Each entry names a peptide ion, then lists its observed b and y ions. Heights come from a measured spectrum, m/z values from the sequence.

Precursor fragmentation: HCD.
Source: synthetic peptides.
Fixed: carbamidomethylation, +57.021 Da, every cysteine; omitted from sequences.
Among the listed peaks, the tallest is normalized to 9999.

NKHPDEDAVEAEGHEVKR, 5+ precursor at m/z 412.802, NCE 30
1006.4589 [100] [b9]
907.3904 [2300] [b8]
879.3899 [100] [b16²⁺]
854.4479 [1200] [y7]
836.3533 [1200] [b7]
725.4053 [4099] [y6]
721.3264 [1100] [b6]
668.3839 [1600] [y5]
592.2838 [700] [b5]
577.3016 [100] [y10²⁺]
568.2543 [200] [b10²⁺]
531.3250 [7099] [y4]
527.7675 [5800] [y9²⁺]
503.7331 [1400] [b9²⁺]
490.2391 [900] [y13³⁺]
463.2462 [9799] [y8²⁺]
454.1989 [9999] [b8²⁺]
427.7276 [3899] [y7²⁺]
418.6803 [5898] [b7²⁺]
402.2823 [3300] [y3]
380.2041 [1300] [b3]
363.2063 [7597] [y6²⁺]
361.1668 [1100] [b6²⁺]
334.6956 [4499] [y5²⁺]
309.1665 [400] [y8³⁺]
303.2139 [1999] [y2]
296.6455 [900] [b5²⁺]
243.1452 [700] [b2]
201.6448 [400] [y3²⁺]
175.1190 [4699] [y1]

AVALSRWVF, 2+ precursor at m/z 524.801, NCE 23
883.5148 [4099] [b8]
878.4883 [9999] [y7]
807.4512 [2800] [y6]
784.4464 [2500] [b7]
694.3671 [3899] [y5]
607.3351 [600] [y4]
598.3671 [600] [b6]
489.2820 [300] [y8²⁺]
451.2340 [100] [y3]
442.2660 [1500] [b5]
439.7478 [1000] [y7²⁺]
404.2292 [200] [y6²⁺]
392.7269 [1000] [b7²⁺]
355.2340 [700] [b4]
265.1547 [600] [y2]
242.1499 [2700] [b3]
171.1128 [4199] [b2]
166.0863 [3200] [y1]

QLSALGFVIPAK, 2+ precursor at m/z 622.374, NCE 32
1115.6823 [100] [y11]
1002.5983 [2099] [y10]
915.5662 [500] [y9]
844.5291 [1100] [y8]
731.4450 [3401] [y7]
674.4236 [600] [y6]
527.3552 [500] [y5]
428.2867 [1400] [y4]
400.2191 [300] [b4]
329.1819 [500] [b3]
315.2027 [9999] [y3]
242.1499 [1300] [b2]
218.1499 [700] [y2]
147.1128 [1100] [y1]

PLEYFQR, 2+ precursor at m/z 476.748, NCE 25
855.4359 [4799] [y6]
742.3519 [9999] [y5]
650.3184 [100] [b5]
613.3093 [2900] [y4]
503.2500 [300] [b4]
450.2459 [900] [y3]
428.2216 [200] [y6²⁺]
340.1867 [1300] [b3]
303.1775 [300] [y2]
211.1441 [3000] [b2]
175.1190 [400] [y1]

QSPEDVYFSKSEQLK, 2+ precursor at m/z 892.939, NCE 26
1569.7795 [476] [y13]
1343.6842 [476] [y11]
1228.6572 [952] [y10]
1129.5887 [2856] [y9]
966.5255 [1904] [y8]
828.9094 [1190] [y14²⁺]
819.8859 [476] [b14²⁺]
819.4570 [1190] [y7]
785.3934 [9999] [y13²⁺]
732.4250 [476] [y6]
672.3457 [476] [y11²⁺]
656.2886 [714] [b6]
614.8323 [714] [y10²⁺]
604.3301 [714] [y5]
557.2202 [476] [b5]
388.2554 [238] [y3]
260.1969 [476] [y2]
216.0979 [714] [b2]
147.1128 [238] [y1]

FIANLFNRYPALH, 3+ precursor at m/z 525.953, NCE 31
1307.6896 [900] [b11]
1130.6106 [200] [y9]
1017.5265 [600] [y8]
870.4581 [600] [y7]
756.4152 [200] [y6]
658.3489 [6601] [y11²⁺]
622.8304 [1800] [y10²⁺]
565.8089 [700] [y9²⁺]
509.2669 [800] [y8²⁺]
446.2398 [200] [b4]
437.2507 [1000] [y4]
435.7327 [300] [y7²⁺]
340.1979 [200] [y3]
332.1969 [300] [b3]
269.1608 [1400] [y2]
261.1598 [1600] [b2]
156.0768 [9999] [y1]

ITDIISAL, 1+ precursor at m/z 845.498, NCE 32
714.4033 [100] [b7]
643.3661 [200] [b6]
556.3341 [400] [b5]
443.2500 [5200] [b4]
403.2551 [300] [y4]
330.1660 [9999] [b3]
290.1711 [300] [y3]
215.1390 [1000] [b2]
203.1390 [400] [y2]